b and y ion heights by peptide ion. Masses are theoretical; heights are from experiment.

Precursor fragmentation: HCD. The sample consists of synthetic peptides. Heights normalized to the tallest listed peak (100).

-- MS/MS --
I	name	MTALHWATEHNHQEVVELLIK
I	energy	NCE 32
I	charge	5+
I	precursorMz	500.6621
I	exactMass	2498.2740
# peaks
147.113:83 "y1";
187.144:4 "y3++";
233.095:22 "b2";
243.686:3 "y4++";
260.197:81 "y2";
304.133:8 "b3";
357.742:5 "y6++";
373.281:52 "y3";
406.200:4 "b7++";
417.217:3 "b4";
477.219:3 "b12+++";
486.365:66 "y4";
519.905:39 "b13+++";
554.276:14 "b5";
562.920:78 "b14+++";
589.774:3 "b10++";
595.942:21 "b15+++";
604.356:3 "y10++";
615.408:100 "y5";
628.965:3 "b16+++";
646.796:6 "b11++";
695.029:11 "y17+++";
714.476:65 "y6";
715.325:21 "b12++";
732.724:3 "y18+++";
740.355:5 "b6";
779.354:32 "b13++";
794.428:2 "y13++";
811.392:5 "b7";
813.544:15 "y7";
843.876:53 "b14++";
893.410:18 "b15++";
912.440:5 "b8";
942.944:9 "b16++";
973.510:6 "y16++";
1007.465:5 "b17++";
1292.584:3 "b11"

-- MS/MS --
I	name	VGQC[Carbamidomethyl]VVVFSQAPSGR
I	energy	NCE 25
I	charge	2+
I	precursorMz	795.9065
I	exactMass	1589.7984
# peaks
157.097:2 "b2";
175.119:2 "y1";
232.140:2 "y2";
285.156:20 "b3";
319.172:3 "y3";
416.225:66 "y4";
445.186:23 "b4";
487.262:32 "y5";
544.255:46 "b5";
615.321:26 "y6";
643.323:43 "b6";
653.832:4 "y12++";
702.353:61 "y7";
717.862:8 "y13++";
742.392:30 "b7";
746.372:5 "y14++";
849.421:97 "y8";
889.460:15 "b8";
948.490:99 "y9";
976.492:4 "b9";
1047.558:100 "y10";
1104.551:5 "b10";
1146.627:28 "y11";
1175.588:16 "b11";
1306.657:21 "y12"

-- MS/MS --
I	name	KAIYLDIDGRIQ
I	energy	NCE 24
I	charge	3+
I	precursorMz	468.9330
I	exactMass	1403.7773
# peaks
147.076:5 "y1";
200.139:1 "b2";
260.160:2 "y2";
294.659:7 "y5++";
313.223:9 "b3";
351.201:13 "y6++";
352.703:4 "b6++";
416.262:2 "y3";
473.283:43 "y4";
476.287:25 "b4";
573.319:4 "b10++";
588.310:100 "y5";
629.861:2 "b11++";
701.394:12 "y6";
704.398:73 "b6";
816.421:6 "y7";
817.482:4 "b7"

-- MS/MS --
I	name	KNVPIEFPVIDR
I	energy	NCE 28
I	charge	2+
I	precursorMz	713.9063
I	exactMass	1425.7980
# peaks
175.119:8 "y1";
243.145:7 "b2";
290.146:1 "y2";
342.214:53 "b3";
403.230:1 "y3";
439.266:2 "b4";
543.303:14 "y9++";
552.350:2 "b5";
592.837:7 "y10++";
599.351:9 "y5";
681.393:3 "b6";
746.420:11 "y6";
828.461:2 "b7";
875.462:8 "y7";
988.546:5 "y8";
1085.599:100 "y9";
1184.667:10 "y10";
1252.694:2 "b11";
1298.710:7 "y11"

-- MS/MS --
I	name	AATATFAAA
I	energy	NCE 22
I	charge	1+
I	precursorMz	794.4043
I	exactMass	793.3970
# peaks
315.166:3 "b4";
379.198:8 "y4";
416.214:19 "b5";
480.245:11 "y5";
551.282:3 "y6";
563.282:49 "b6";
634.320:87 "b7";
652.330:5 "y7";
705.357:100 "b8"

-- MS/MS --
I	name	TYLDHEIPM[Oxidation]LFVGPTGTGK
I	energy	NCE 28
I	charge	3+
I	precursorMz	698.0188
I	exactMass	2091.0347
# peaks
147.113:3 "y1";
204.134:4 "y2";
265.118:8 "b2";
280.656:4 "y6++";
305.182:1 "y3";
358.701:3 "y8++";
362.203:5 "y4";
432.235:3 "y9++";
436.711:2 "b7++";
463.251:1 "y5";
485.237:13 "b8++";
558.755:58 "b9++";
560.304:26 "y6";
610.821:42 "y12++";
615.297:35 "b10++";
617.325:100 "y7";
630.288:3 "b5";
688.831:12 "b11++";
716.394:78 "y8";
738.366:3 "b12++";
759.331:17 "b6";
857.927:1 "y16++";
863.462:32 "y9";
872.415:61 "b7";
914.469:6 "y17++";
976.546:16 "y10";
1116.503:21 "b9";
1123.582:3 "y11";
1220.634:4 "y12";
1229.587:18 "b10";
1376.656:5 "b11"